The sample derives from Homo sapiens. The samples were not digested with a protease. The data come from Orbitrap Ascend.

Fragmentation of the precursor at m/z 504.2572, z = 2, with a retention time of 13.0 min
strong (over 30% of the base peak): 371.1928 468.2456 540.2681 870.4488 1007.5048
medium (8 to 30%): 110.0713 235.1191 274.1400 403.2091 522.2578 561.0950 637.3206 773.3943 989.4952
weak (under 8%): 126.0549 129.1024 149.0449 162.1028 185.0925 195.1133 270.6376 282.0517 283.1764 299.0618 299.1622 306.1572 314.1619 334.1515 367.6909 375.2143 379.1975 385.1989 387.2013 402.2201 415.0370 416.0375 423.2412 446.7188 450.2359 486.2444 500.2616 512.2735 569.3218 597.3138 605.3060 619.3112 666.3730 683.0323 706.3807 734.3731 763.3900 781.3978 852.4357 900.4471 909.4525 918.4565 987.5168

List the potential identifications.
HPPAHPPPSA 99%

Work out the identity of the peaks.
imm. H: 110.0713
int PS: 185.0925
int PP: 195.1133
b2: 235.1191
b5^2: 270.6376
y3: 274.1400
int PAH: 306.1572
b3-H2O: 314.1619
b7^2: 367.6909
y4: 371.1928
a4: 375.2143
int PPPS: 379.1975
b4-H2O: 385.1989
y8^2: 387.2013
b4: 403.2091
y5-H2O: 450.2359
y5: 468.2456
int PPAHP: 500.2616
a5: 512.2735
b5-H2O: 522.2578
b5: 540.2681
int PPAHPP: 597.3138
y6: 605.3060
b6-H2O: 619.3112
b6: 637.3206
a7: 706.3807
b7: 734.3731
y8: 773.3943
y9-H2O: 852.4357
y9: 870.4488
b9-H2O: 900.4471
b9: 918.4565
prec: 1007.5048

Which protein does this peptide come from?
Coiled-coil-helix-coiled-coil-helix domain-containing protein 10, mitochondrial (CHCHD10, Q8WYQ3), residues 22 to 31.

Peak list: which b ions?
b2, b4, b5, b6, b7 and b9.